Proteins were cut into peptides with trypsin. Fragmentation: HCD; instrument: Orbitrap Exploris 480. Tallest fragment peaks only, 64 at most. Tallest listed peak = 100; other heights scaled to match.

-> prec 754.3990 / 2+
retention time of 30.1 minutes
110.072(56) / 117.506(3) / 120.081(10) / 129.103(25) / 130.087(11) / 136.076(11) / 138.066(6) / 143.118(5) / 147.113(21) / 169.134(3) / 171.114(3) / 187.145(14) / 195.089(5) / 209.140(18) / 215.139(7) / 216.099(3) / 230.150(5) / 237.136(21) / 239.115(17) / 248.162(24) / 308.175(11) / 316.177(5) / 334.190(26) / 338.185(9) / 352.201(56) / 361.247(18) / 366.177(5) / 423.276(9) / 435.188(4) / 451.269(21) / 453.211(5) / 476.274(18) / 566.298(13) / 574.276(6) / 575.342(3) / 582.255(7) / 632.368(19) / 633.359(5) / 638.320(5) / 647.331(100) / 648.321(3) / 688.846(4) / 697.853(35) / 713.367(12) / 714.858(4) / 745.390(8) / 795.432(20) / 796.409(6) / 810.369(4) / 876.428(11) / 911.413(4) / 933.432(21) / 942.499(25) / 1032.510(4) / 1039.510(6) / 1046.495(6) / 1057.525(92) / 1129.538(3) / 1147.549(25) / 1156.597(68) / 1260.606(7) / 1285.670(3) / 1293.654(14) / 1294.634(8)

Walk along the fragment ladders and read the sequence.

The precursor ion (m/z 754.3990, charge 2+) has a neutral mass of 1506.783 Da.

y series, reading in from the C-terminus, initial value water plus a proton (19.018):
y1 147.113: +128.095 = K
y2 248.162: +101.049 = T
y3 361.247: +113.085 = L/I
y4 476.274: +115.027 = D
y5 575.342: +99.068 = V
y6 632.368: +57.026 = G
y7 795.432: +163.064 = Y
y8 942.499: +147.067 = F
y9 1057.525: +115.026 = D
y10 1156.597: +99.072 = V
y11 1293.654: +137.057 = H
Going from the last y ion to the whole peptide (MH+): 214.14 = maybe L/I + T; order not shown

Series: b; read from: N-terminus; start: a proton (1.007):
b2 215.139: +214.132 = maybe L/I + T; order not shown
b3 352.201: +137.062 = H
b4 451.269: +99.068 = V
b5 566.298: +115.029 = D
b6 713.367: +147.069 = F
b7 876.428: +163.061 = Y
b ion 1032.510: +156.082 = maybe R, or G + V; order not shown
b ion 1147.549: +115.039 = D
Delta mass, final b ion to full peptide (MH+ minus water): 342.23 = a gap, not read here

The steps fix <gap 214.132>HVDFYGVDLTK, where a mass stands for residues that they leave open. L is written for L/I.

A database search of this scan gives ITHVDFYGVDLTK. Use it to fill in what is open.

The gap of 214.132 is IT, calculated 214.132.
Its calculated mass is 1506.772 Da, and the precursor gives 1506.783.

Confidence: 0.99
Annotation: 647.331 [y11 2+]; 1057.525 [y9]; 1156.597 [y10]; 352.201 [b3]; 110.072 [imm(H)]; 697.853 [y12 2+]; 334.190 [b3-H2O]; 129.103 [y1-H2O]; 1147.549 [b10]; 942.499 [y8]; 248.162 [y2]; 147.113 [y1]; 237.136 [internal-HV]; 451.269 [b4]; 795.432 [y7]; 632.368 [y6]; 476.274 [y4]; 209.140 [internal-HV-CO]; 361.247 [y3]; 239.115 [internal-TH]; 187.145 [a2]; 1293.654 [y11]; 566.298 [b5]; 713.367 [b6]; 308.175 [y6-NH3 2+]; 876.428 [b7]; 130.087 [y1-NH3]; 136.076 [imm(Y)]; 120.081 [imm(F)]; 423.276 [a4]; 338.185 [internal-THV]; 745.390 [parent-H2O 2+]; 215.139 [b2]; 1039.510 [y9-H2O]; 574.276 [b10 2+]; 453.211 [internal-THVD]; 638.320 [y11-H2O 2+]; 230.150 [y2-H2O]; 688.846 [y12-H2O 2+]; 435.188 [internal-YGVD]; 1032.510 [b9]; 575.342 [y5]; 1129.538 [b10-H2O]